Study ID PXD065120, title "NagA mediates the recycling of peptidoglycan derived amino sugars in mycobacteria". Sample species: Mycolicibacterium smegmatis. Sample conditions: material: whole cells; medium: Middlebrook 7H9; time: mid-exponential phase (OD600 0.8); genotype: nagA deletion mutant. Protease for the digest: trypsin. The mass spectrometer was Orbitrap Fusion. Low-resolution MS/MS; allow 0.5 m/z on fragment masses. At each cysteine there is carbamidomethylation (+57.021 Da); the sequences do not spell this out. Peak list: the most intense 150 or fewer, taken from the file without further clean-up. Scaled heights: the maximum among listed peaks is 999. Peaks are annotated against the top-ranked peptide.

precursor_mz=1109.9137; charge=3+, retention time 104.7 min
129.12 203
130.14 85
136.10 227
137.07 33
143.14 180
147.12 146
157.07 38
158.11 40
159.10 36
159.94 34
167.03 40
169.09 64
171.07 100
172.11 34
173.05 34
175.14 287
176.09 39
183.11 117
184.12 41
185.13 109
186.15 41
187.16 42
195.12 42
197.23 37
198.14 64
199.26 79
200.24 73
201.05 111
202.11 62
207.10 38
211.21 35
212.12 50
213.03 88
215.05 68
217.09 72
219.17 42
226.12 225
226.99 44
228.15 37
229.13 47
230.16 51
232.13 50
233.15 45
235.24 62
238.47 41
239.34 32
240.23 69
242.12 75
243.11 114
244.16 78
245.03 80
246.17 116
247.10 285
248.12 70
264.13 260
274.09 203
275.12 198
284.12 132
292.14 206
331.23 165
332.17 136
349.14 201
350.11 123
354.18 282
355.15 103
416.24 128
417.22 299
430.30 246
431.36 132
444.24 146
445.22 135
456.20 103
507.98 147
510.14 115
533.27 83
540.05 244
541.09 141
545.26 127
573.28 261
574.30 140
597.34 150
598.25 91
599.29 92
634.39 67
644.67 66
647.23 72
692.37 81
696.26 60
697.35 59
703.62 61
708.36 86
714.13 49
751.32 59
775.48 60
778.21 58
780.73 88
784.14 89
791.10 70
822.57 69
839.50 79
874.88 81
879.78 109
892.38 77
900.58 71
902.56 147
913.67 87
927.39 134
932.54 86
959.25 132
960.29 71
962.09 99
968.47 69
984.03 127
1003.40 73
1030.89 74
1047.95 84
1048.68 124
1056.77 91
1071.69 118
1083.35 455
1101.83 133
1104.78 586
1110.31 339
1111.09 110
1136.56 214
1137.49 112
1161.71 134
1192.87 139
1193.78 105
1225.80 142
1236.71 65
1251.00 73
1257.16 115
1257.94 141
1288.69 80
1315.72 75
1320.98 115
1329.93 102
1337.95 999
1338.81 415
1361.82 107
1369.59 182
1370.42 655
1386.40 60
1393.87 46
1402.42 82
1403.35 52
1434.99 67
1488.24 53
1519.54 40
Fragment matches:
ion	m/z
imm Y	136.10
y1-H2O	157.07
y1-NH3	158.11
y1	175.14
a2	264.13
b2-H2O	274.09
b2	292.14
y2	331.23
b3	349.14
y3	430.30
b4-H2O	444.24
y4	545.26
b5-H2O	573.28
y5-NH3	599.29
y15 2+	902.56
b8-NH3	927.39
y16 2+	959.25
y19 2+	1136.56
y20 2+	1192.87
y21 2+	1257.16
y22 2+	1320.98
y23 2+	1369.59
Top hit: QYGLEPQQLIQILQQNNQLPAM[Oxidation]FADVRR
Match probability: 0.99
Elemental formula: C146H235N43O44S; Calculated monoisotopic mass: 3326.7194 Da; Precursor mass error: -0.0 ppm; Bonds covered: 13 of 27; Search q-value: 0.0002; Organism: Mycolicibacterium smegmatis; Observed mass: 3326.719 Da